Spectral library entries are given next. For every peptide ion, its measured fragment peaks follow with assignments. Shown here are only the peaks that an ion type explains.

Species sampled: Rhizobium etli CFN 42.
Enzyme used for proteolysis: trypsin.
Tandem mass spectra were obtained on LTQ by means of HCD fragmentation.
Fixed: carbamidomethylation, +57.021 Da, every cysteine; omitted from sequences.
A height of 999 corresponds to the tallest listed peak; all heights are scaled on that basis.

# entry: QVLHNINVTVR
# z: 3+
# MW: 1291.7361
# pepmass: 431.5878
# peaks
815.476, 356 "y7"
802.424, 182 "b7-NH3"
798.448, 91 "y7-NH3"
701.433, 211 "y6"
688.381, 199 "b6-NH3"
592.323, 124 "b5"
588.349, 915 "y5"
575.294, 658 "b5-NH3"
574.311, 193 "b5-H2O"
571.323, 177 "y5-NH3"
476.772, 212 "y8^2"
474.305, 549 "y4"
461.250, 191 "b4-NH3"
460.269, 239 "b4-H2O"
456.295, 142 "y4-H2O"
401.223, 92 "b7-H2O^2"
375.237, 999 "y3"
365.195, 114 "int. LHN"
358.210, 94 "y3-NH3"
323.209, 121 "b3-H2O"
287.660, 697 "b5-H2O^2"
274.189, 381 "y2"
257.160, 84 "y2-NH3"
252.110, 159 "int. HN"
251.152, 165 "int. LH"
230.638, 167 "b4-H2O^2"
228.136, 98 "b2"
223.156, 84 "int. LH-CO"
210.125, 109 "b2-H2O"
201.124, 121 "int. VT"
200.140, 249 "a2"
183.114, 390 "int. VT-H2O"
175.120, 694 "y1"
173.129, 129 "int. VT-CO"
158.093, 92 "y1-NH3"
110.072, 300 "imm H"
$$$$
Reliability: 99%